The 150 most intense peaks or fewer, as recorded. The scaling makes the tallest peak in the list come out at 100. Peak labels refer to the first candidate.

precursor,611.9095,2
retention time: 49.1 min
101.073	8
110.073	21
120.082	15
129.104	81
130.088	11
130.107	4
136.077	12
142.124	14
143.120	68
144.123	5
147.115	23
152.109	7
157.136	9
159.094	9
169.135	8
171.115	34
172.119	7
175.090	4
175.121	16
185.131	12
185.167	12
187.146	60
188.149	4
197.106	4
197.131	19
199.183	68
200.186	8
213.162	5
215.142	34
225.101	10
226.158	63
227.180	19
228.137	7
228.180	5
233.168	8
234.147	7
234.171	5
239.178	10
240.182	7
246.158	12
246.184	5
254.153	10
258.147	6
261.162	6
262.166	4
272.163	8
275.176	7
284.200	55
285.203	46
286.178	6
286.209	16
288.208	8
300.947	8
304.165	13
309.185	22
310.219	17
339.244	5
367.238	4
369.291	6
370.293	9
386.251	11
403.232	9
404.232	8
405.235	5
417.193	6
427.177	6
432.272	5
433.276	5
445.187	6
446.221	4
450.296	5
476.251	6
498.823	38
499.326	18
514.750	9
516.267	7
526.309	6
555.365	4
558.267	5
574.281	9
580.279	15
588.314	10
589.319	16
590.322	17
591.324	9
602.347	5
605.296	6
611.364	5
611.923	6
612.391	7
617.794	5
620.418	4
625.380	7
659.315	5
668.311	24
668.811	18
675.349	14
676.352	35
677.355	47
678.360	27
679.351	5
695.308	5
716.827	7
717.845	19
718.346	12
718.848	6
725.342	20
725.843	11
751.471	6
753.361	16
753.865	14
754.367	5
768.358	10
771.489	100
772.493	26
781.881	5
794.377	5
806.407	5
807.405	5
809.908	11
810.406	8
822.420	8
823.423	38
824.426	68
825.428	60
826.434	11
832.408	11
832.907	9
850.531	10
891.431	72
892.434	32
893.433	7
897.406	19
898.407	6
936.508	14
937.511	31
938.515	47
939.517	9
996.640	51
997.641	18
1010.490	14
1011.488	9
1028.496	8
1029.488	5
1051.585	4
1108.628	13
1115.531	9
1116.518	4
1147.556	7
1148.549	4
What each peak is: 771.489: y7+; 129.104: y1-H2O+; 199.183: a2+; 996.640: y9+; 498.823: y9++; 772.493: y7+ M+1; 147.115: y1+; 227.180: b2+; 499.326: y9++ M+1; 997.641: y9+ M+1; 386.251: y7++; 130.088: y1-NH3+; 200.186: a2+ M+1; 450.296: y8++; 246.184: y2+; 555.365: y10++; 130.107: y1-H2O+ M+1
Best hit: IIPKPIIAMVK - probable, 95%
Modifications: none
Calculated monoisotopic mass: 1221.7883 Da
Explained intensity: 21%
Bond coverage: 6 of 10
Precursor neutral mass: 1221.804 Da
Stretches of unproven order: P5-M9
Probably mixed in: GITINTSHIEYETEAR/3 at m/z 611.98, with 171.115: b2+; 175.121: y1+; 246.158: y2+; 272.163: b3+; 476.251: y4+; 605.296: y5+; 768.358: y6+; 897.406: y7+; 1010.490: y8+; 1147.556: y9+

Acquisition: Recorded for this sample: material: bacterial cells; medium: meat simulation medium; time: exponential growth phase. Enzyme used for proteolysis: trypsin. Acquisition details: instrument Q Exactive HF-X, fragmentation HCD.